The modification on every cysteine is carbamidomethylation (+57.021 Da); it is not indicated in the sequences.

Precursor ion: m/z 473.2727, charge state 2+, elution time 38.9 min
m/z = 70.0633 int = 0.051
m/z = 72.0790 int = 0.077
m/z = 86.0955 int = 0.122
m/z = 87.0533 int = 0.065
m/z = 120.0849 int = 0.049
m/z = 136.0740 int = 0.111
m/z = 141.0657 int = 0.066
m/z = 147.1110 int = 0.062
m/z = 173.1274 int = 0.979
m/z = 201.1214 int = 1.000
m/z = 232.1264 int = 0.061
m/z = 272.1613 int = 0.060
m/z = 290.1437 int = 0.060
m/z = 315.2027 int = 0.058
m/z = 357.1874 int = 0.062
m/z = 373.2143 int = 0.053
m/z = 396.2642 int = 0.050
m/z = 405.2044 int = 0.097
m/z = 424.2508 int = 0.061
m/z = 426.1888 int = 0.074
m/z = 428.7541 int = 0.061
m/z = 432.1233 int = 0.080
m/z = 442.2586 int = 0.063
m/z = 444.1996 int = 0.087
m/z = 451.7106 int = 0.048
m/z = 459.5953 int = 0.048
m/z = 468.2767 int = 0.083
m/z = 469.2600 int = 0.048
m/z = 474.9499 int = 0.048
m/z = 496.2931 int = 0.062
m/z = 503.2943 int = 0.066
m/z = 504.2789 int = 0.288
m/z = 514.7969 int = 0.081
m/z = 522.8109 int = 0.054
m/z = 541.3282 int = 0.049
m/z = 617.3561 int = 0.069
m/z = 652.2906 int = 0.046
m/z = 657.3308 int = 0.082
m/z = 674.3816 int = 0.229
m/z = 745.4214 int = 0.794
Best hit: SIAGIVTER
Certainty: 99%
Modified residues: none | Elemental formula: C40H72N12O14 | Calculated monoisotopic mass: 944.5291 Da | Mass error: +1.9 ppm | Share of listed intensity explained: 70% | Bond coverage: 5 of 8 | Precursor neutral mass: 944.531 Da
Ion assignments:
ion	m/z
y3+	405.20
y4+	504.28
y5+	617.36
y6+	674.38
y7+	745.42
y7++	373.21
b2+	201.12
b3+	272.16
b5+	442.26
b6+	541.33
b5-H2O+	424.25
a2+	173.13
immonium V	72.08
immonium L/I	86.10

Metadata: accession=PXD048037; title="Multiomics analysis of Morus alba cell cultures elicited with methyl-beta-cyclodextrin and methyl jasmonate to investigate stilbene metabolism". Origin (species): Morus alba. Experimental condition: material: suspension culture cells; extract: total protein, phenol extraction, tryptic digest; time: 72 h. Proteins were cut into peptides with trypsin. Mass spectrometer 6550 iFunnel Q-TOF LC/MS, fragmentation CID.